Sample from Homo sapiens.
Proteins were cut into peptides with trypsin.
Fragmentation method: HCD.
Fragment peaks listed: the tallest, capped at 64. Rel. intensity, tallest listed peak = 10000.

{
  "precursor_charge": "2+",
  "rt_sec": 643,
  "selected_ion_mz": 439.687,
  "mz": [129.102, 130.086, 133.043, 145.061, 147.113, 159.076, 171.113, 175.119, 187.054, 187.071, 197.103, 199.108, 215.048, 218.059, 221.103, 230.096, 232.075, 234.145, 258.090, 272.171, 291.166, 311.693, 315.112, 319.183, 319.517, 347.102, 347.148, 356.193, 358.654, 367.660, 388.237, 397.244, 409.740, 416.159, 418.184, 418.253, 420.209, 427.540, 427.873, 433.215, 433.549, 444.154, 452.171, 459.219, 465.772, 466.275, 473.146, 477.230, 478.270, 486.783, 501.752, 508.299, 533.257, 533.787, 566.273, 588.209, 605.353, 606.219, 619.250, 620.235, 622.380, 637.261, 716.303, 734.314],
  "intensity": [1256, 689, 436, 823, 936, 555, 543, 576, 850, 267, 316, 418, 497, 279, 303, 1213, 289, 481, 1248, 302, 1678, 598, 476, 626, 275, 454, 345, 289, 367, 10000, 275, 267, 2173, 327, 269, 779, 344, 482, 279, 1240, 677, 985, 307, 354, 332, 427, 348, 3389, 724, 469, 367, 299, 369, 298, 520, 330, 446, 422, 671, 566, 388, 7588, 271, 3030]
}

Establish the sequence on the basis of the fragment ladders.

Taking the precursor at m/z 439.687 with its charge of 2+, we get a neutral mass of 877.359 Da.

Start at 19.018 (water plus a proton) and follow the y series from the C-terminus:
y1 147.113: +128.095 = K
y2 234.145: +87.032 = S
y3 291.166: +57.021 = G
y4 420.209: +129.043 = E
y5 477.230: +57.021 = G
y6 637.261: +160.031 = C(+57.02)
y7 734.314: +97.053 = P
From the end of the y ladder to the whole peptide (MH+): 144.05 = a gap consistent with G + S

The b ladder begins at 1.007 (a proton) and is read from the N-terminus:
b ion 145.061: +144.054 = a gap consistent with G + S
b ion 588.209: +443.148 = an unassigned stretch
From the last b ion to the whole peptide (MH+, less water): 272.15 = an unassigned stretch

The steps fix {144.054}PC[Carbamidomethyl]GEGSK, where a mass stands for residues that they leave open.

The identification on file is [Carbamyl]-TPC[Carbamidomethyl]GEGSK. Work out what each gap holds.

144.054: [Carbamyl]-T, 144.053 by calculation
Its calculated mass is 877.360 Da, and the precursor gives 877.359.

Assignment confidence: 0.99
Explained peaks:
y1	147.113
y2	234.145
y3	291.166
y4	420.209
y5	477.230
y6	637.261
y7	734.314
y7^2+	367.660
b1	145.061
b5	588.209
y1-H2O	129.102
y1-NH3	130.086
y5-H2O	459.219
y6-H2O	619.250
y6-NH3	620.235
y7-H2O	716.303
y7-H2O^2+	358.654
GE-CO internal	159.076
GE internal	187.071
C[Carbamidomethyl]G internal	218.059
PC[Carbamidomethyl]-CO internal	230.096
PC[Carbamidomethyl] internal	258.090
PC[Carbamidomethyl]G internal	315.112
C[Carbamidomethyl]GE internal	347.102
PC[Carbamidomethyl]GE internal	444.154
imm C(cam)	133.043